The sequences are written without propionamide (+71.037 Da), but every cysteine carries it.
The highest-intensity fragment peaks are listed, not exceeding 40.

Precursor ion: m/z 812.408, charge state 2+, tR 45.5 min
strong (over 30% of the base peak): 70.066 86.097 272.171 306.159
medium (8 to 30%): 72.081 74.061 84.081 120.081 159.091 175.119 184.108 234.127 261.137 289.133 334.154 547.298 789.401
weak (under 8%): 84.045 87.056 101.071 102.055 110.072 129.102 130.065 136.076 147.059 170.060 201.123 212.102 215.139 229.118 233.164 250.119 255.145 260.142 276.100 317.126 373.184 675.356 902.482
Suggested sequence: WFLTCINQPQFR, probability 99%
Theoretical neutral mass: 1622.8028 Da; Share of listed intensity explained: 55%; Bond coverage: 6 of 11; Protein match: Elongation factor 1-gamma (EEF1G, P26641); Position in protein: 190-201; Taxon: Homo sapiens; Residues the ladder does not order: W1-F2, L3-C5, P9-F11
Matched peaks:
70.066	imm P
74.061	imm T
84.045	imm Q-NH3
86.097	imm L/I
87.056	imm N
101.071	imm Q
120.081	imm F
159.091	imm W
175.119	y1
215.139	int(LT)
276.100	int(TC)
306.159	a2
334.154	b2
373.184	int(PQF)
547.298	y4
675.356	y5
789.401	y6
902.482	y7

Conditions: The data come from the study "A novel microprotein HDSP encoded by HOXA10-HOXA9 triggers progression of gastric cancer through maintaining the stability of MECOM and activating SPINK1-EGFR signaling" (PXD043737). Organism(s): Homo sapiens. The study asks whether the long noncoding RNA HOXA10-HOXA9 encodes a microprotein (HDSP) and how it drives gastric cancer. Mass spectrometry was used to confirm the endogenous HDSP peptide from gel bands of gastric cancer cells or specimens, to find proteins that bind HDSP or MECOM by Flag pull-down, and to find HLA-bound HDSP peptides. Proteolysis was carried out with trypsin. Mass spectrometer: Q Exactive HF. Fragmentation method: HCD.